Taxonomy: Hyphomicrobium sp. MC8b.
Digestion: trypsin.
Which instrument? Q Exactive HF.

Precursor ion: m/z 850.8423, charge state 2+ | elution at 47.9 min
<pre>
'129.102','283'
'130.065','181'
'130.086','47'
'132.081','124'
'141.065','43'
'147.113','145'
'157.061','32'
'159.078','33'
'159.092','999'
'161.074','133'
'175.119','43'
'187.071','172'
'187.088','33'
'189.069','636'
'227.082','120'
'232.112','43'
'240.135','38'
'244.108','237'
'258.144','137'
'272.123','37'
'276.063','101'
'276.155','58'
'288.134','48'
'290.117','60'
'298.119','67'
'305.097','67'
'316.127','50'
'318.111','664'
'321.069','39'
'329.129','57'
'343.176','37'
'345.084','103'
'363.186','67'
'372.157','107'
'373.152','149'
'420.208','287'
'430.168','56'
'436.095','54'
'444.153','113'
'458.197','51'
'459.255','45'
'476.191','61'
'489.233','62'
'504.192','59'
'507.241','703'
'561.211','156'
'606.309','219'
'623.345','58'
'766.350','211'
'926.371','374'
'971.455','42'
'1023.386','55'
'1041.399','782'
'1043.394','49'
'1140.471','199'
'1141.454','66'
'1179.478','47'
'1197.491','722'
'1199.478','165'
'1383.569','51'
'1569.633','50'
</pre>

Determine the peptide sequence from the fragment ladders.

The precursor appears at m/z 850.8423 with charge 2+; its neutral mass is 1699.670 Da.

Reading the y ions from the C-terminus, with water plus a proton (19.018) as the start:
y1 147.113: +128.095 = K
y2 276.155: +129.042 = a gap consistent with E
y3 363.186: +87.031 = S
y4 420.208: +57.022 = G
y5 507.241: +87.033 = S
y6 606.309: +99.068 = V
y8 926.371: +320.062 = a gap consistent with C(+57.02) + C(+57.02)
y9 1041.399: +115.028 = D
y10 1140.471: +99.072 = V
y11 1197.491: +57.020 = G
y12 1383.569: +186.078 = W
y 1569.633: +186.064 = a gap that fits W, or A + D, or E + G (order open)
Interval from the last y ion to the full peptide (MH+): 131.04 = M

The b series goes from the N-terminus, and its starting value is a proton (1.007):
b2 189.069: +188.062 = a gap that fits G + M, or S + T (order open)
b3 318.111: +129.042 = E
b4 504.192: +186.081 = W
b5 561.211: +57.019 = G

The complement of y 1569.633 lies 57.02 from b 189.069: G

Putting the steps together: MGEWGVD[320.062 Da]VSGS[129.042 Da]K. This is not a full sequence.

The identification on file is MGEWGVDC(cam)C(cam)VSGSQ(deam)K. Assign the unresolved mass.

C(cam)C(cam) accounts for the 320.062 gap (calc. 320.061).
Q(deam) accounts for the 129.042 gap (calc. 129.043).
Its calculated mass is 1699.664 Da, and the precursor gives 1699.670.

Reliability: confident
Marked peaks: y1-H2O (129.102); y1-NH3 (130.086); y1 (147.113); internal GE-CO (159.078); immonium W (159.092); a2 (161.074); internal GE (187.071); b2 (189.069); internal WG (244.108); y2-H2O (258.144); internal GVD (272.123); internal DC(cam) (276.063); y2 (276.155); internal EW-CO (288.134); a3 (290.117); internal EW-H2O (298.119); internal EW (316.127); b3 (318.111); internal C(cam)C(cam) (321.069); internal WGV (343.176); y3 (363.186); internal GEW (373.152); y4 (420.208); internal DC(cam)C(cam) (436.095); y5-H2O (489.233); b4 (504.192); y5 (507.241); b5 (561.211); y6 (606.309); y8 (926.371); y9-H2O (1023.386); y9 (1041.399); y10 (1140.471); y11-H2O (1179.478); y11 (1197.491); y12 (1383.569); y14 (1569.633)